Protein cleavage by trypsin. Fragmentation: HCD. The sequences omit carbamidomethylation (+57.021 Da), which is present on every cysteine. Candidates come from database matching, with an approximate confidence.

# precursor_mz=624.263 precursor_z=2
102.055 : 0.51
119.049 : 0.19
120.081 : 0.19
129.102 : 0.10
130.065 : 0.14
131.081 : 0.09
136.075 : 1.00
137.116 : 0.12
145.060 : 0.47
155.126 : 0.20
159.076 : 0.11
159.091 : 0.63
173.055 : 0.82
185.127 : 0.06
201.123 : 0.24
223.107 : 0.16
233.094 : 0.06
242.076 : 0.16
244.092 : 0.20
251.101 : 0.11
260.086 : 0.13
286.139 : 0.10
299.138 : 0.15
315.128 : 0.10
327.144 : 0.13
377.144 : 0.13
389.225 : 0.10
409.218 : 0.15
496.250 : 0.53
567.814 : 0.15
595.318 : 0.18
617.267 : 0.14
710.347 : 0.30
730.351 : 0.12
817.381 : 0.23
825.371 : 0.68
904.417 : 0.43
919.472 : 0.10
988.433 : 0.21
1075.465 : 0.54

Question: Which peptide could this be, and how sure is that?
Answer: [Carbamyl]-ESYDDVSSFR
Chance of being right: 99%

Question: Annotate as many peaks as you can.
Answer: 102.055 (immonium E), 120.081 (immonium F), 136.075 (immonium Y), 145.060 (a1), 173.055 (b1), 223.107 (internal SY-28), 242.076 (b2-18), 251.101 (internal SY), 260.086 (b2), 409.218 (y3), 496.250 (y4), 595.318 (y5), 710.347 (y6), 825.371 (y7), 988.433 (y8), 1075.465 (y9)

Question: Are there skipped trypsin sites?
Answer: Missed cleavages: none.

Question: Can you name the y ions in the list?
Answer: y3, y4, y5, y6, y7, y8 and y9.

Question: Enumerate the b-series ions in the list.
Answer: b1 and b2.

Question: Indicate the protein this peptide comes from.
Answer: Probable rRNA-processing protein EBP2 (EBNA1BP2, Q99848), residues 263 to 272.